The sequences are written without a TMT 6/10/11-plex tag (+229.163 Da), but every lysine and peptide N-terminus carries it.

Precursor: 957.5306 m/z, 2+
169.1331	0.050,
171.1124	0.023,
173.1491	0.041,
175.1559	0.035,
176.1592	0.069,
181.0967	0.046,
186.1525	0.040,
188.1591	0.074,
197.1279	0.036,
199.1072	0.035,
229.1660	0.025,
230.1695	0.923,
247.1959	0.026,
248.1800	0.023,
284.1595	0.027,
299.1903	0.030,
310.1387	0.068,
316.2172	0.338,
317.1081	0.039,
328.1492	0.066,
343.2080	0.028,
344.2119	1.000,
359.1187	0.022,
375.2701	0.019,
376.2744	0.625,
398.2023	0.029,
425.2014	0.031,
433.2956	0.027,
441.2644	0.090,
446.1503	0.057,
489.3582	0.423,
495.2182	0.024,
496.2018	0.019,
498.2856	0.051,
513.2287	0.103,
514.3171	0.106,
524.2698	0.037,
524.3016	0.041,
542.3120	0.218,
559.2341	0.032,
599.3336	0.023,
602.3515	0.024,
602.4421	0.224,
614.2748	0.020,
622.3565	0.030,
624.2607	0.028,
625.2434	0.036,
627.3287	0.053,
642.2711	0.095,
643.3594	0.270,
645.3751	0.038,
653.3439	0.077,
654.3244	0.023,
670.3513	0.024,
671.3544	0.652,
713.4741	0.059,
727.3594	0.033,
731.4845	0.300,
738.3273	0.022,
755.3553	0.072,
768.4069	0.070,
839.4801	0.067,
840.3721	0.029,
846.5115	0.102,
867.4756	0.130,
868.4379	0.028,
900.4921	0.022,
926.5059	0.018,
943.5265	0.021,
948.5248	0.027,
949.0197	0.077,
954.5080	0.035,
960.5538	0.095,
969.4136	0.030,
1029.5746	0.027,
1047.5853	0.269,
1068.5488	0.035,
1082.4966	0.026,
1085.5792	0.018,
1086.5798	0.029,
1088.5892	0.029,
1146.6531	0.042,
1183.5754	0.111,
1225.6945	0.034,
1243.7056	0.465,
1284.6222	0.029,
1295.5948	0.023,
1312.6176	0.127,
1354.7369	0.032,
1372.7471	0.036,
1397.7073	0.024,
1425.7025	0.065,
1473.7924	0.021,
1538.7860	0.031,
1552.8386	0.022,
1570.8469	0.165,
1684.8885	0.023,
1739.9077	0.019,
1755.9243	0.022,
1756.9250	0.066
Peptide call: NPTEPVSNDEIIK (confidence 99%)
Elemental formula: C78[13C]8H142N18[15N]2O28 | Precursor error: -2.4 ppm | Cleavages seen: 12 of 12 | Protein match: Mitochondrial proton/calcium exchanger protein (Letm1, P91927) | Position in protein: 323-335 | Taxon: Drosophila melanogaster | Neutral mass: 1913.047 Da | Order not fixed by the main ion series: none
Peak annotations: {"376.2744": "y1 +K", "489.3582": "y2 +I", "602.4421": "y3 +I", "731.4845": "y4 +E", "846.5115": "y5 +D", "960.5538": "y6 +N", "1047.5853": "y7 +S", "524.3016": "y7(2+)", "1146.6531": "y8 +V", "1243.7056": "y9 +P", "622.3565": "y9(2+)", "1372.7471": "y10 +E", "1473.7924": "y11 +T", "1570.8469": "y12 +P", "344.2119": "b1 +N", "441.2644": "b2 +P", "542.3120": "b3 +T", "671.3544": "b4 +E", "768.4069": "b5 +P", "867.4756": "b6 +V", "954.5080": "b7 +S", "1068.5488": "b8 +N", "1183.5754": "b9 +D", "1312.6176": "b10 +E", "1425.7025": "b11 +I", "1538.7860": "b12 +I", "713.4741": "y4-H2O", "943.5265": "y6-NH3", "1029.5746": "y7-H2O", "1225.6945": "y9-H2O", "1354.7369": "y10-H2O", "1552.8386": "y12-H2O", "653.3439": "b4-H2O", "654.3244": "b4-NH3", "1295.5948": "b10-NH3", "316.2172": "a1", "514.3171": "a3", "643.3594": "a4", "839.4801": "a6", "926.5059": "a7", "1284.6222": "a10", "1397.7073": "a11", "948.5248": "precursor-H2O(2+)", "949.0197": "precursor-NH3(2+)", "169.1331": "internal-PV-CO", "171.1124": "internal-PT-CO", "181.0967": "internal-PT-H2O", "197.1279": "internal-PV", "199.1072": "internal-PT", "284.1595": "internal-PVS", "310.1387": "internal-PTE-H2O", "317.1081": "internal-SND", "328.1492": "internal-PTE", "359.1187": "internal-NDE", "398.2023": "internal-PVSN", "425.2014": "internal-PTEP", "446.1503": "internal-SNDE", "513.2287": "internal-PVSND", "524.2698": "internal-PTEPV", "642.2711": "internal-PVSNDE", "230.1695": "whole tag"}

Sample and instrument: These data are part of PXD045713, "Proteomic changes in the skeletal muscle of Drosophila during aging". The sample material stems from Drosophila melanogaster. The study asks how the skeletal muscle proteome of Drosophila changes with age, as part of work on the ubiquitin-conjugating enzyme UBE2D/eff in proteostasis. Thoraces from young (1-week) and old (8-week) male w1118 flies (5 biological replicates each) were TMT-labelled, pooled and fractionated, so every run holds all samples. Experimental condition: run type: fraction series; strain: w1118; material: thorax (skeletal muscle), male; mixed conditions: age 1 week and 8 weeks; fraction: 3. The enzyme used for digestion was trypsin. Acquired on Orbitrap Fusion with HCD.